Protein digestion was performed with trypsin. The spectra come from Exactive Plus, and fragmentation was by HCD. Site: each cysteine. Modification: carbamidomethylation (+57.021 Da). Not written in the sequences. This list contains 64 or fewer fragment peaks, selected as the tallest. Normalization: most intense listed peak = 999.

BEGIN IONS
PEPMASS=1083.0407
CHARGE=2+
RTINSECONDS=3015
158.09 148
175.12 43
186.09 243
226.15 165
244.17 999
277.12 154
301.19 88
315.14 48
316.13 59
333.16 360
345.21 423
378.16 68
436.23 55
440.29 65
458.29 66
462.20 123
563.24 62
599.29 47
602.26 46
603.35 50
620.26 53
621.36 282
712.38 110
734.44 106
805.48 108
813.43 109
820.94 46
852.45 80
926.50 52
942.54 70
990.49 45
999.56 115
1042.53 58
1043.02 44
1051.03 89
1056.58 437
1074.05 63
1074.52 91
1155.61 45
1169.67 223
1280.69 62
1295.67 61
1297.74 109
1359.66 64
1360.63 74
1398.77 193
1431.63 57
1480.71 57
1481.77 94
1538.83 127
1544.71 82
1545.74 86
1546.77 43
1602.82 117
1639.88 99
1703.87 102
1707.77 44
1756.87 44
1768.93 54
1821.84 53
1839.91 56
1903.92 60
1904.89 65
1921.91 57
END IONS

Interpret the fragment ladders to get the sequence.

Neutral mass 2164.067 Da (precursor m/z 1083.0407, 2+).

y ions in order from the C-terminus, measured from water plus a proton (19.018):
y2 244.17: +225.15 = a gap that fits K + P (order open)
y3 345.21: +101.04 = T
y4 458.29: +113.08 = L/I
y5 621.36: +163.07 = Y
y6 734.44: +113.08 = L/I
y7 805.48: +71.04 = A
y8 942.54: +137.06 = H
y9 999.56: +57.02 = G
y10 1056.58: +57.02 = G
y11 1169.67: +113.09 = L/I
y12 1297.74: +128.07 = Q
y13 1398.77: +101.03 = T
y15 1602.82: +204.05 = a gap that fits G + M(+15.99) (order open)
y16 1703.87: +101.05 = T
The whole peptide (MH+) lies 461.20 above the last y ion, matching a stretch of undetermined residues

b series, read from the N-terminus, beginning at a proton (1.007):
b2 186.09: +185.08 = a gap that fits A + N, or G + Q (order open)
b3 333.16: +147.07 = F
b4 462.20: +129.04 = E
b5 563.24: +101.04 = T
b6 620.26: +57.02 = G
b(n) 1431.63: +811.37 = a stretch of undetermined residues
b(n) 1544.71: +113.08 = L/I
b(n) 1707.77: +163.06 = Y
b(n) 1921.91: +214.14 = a gap that fits L/I + T (order open)
Step from the final b ion to the whole peptide (MH+ - H2O): 225.15 = a gap that fits K + P (order open)

b 620.26 plus y 1398.77 differs from the neutral mass plus two protons by 147.05 = M(+15.99)

So far the sequence reads <gap 185.08>FETGM(+15.99)TQLGGHALYLT<gap 225.15>, with masses in place of the unread parts. I and L are not distinguished.

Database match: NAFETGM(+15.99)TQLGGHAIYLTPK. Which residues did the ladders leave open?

185.08 Da is NA, whose residues add up to 185.080.
225.15 Da is PK, whose residues add up to 225.148.
Its calculated mass is 2164.062 Da, and the precursor gives 2164.067.

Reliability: 99%
Annotation: 158.09: a2, 186.09: b2, 226.15: y2-18, 244.17: y2, 277.12: int. FE, 315.14: b3-18, 316.13: b3-17, 333.16: b3, 345.21: y3, 440.29: y4-18, 458.29: y4, 462.20: b4, 563.24: b5, 602.26: b6-18, 603.35: y5-18, 620.26: b6, 621.36: y5, 734.44: y6, 805.48: y7, 852.45: y16(2+), 942.54: y8, 990.49: y18(2+), 999.56: y9, 1051.03: precursor-64(2+), 1056.58: y10, 1074.52: precursor-17(2+), 1169.67: y11, 1280.69: y12-17, 1297.74: y12, 1398.77: y13, 1431.63: b14, 1480.71: b15-64, 1538.83: y15-64, 1544.71: b15, 1602.82: y15, 1639.88: y16-64, 1703.87: y16, 1707.77: b16, 1756.87: b17-64, 1903.92: b18-18, 1904.89: b18-17, 1921.91: b18